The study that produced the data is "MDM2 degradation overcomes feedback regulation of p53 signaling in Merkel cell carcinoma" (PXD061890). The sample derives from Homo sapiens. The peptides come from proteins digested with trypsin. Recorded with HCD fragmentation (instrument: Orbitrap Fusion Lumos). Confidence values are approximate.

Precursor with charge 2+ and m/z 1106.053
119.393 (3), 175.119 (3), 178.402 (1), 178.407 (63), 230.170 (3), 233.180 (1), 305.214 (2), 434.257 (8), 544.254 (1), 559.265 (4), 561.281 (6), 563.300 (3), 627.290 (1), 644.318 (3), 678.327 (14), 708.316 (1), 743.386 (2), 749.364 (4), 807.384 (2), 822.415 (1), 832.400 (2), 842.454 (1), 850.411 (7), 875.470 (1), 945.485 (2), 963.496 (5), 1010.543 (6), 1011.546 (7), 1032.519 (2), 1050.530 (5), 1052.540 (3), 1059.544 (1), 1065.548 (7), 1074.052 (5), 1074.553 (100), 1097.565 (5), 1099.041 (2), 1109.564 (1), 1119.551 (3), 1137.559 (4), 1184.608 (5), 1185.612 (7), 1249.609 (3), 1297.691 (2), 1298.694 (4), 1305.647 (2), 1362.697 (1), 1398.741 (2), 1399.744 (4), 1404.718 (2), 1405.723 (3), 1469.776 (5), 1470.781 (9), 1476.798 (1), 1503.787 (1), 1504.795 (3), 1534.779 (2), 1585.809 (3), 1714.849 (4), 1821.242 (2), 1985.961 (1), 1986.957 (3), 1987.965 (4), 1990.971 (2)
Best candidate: (tmtpro)-EEDATLSSPAVVM(ox)PTMGR
Assignment confidence: near certain, 98%
Monoisotopic mass: 2210.0884 Da | Share of listed intensity explained: 60% | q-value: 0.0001 | Protein's organism: Homo sapiens | Neutral mass: 2210.091 Da | Order not shown by the fragments: P9-A10, P14-G17
What each peak is:
* 175.119 = y1
* 305.214 = cleaved tag
* 434.257 = b1
* 544.254 = y5-NH3
* 561.281 = y5
* 563.300 = b2
* 644.318 = y6-CH4SO
* 678.327 = b3
* 708.316 = y6
* 743.386 = y7-CH4SO
* 749.364 = b4
* 807.384 = y7
* 822.415 = a5
* 832.400 = b5-H2O
* 842.454 = y8-CH4SO
* 850.411 = b5
* 945.485 = b6-H2O
* 963.496 = b6
* 1010.543 = y10-CH4SO
* 1011.546 = y10-CH4SO 13C
* 1032.519 = b7-H2O
* 1050.530 = b7
* 1074.052 = prec-CH4SO++
* 1074.553 = y10
* 1109.564 = a8
* 1119.551 = b8-H2O
* 1137.559 = b8
* 1184.608 = y12-CH4SO
* 1185.612 = y12-CH4SO 13C
* 1297.691 = y13-CH4SO
* 1305.647 = b10
* 1398.741 = y14-CH4SO
* 1404.718 = b11
* 1469.776 = y15-CH4SO
* 1503.787 = b12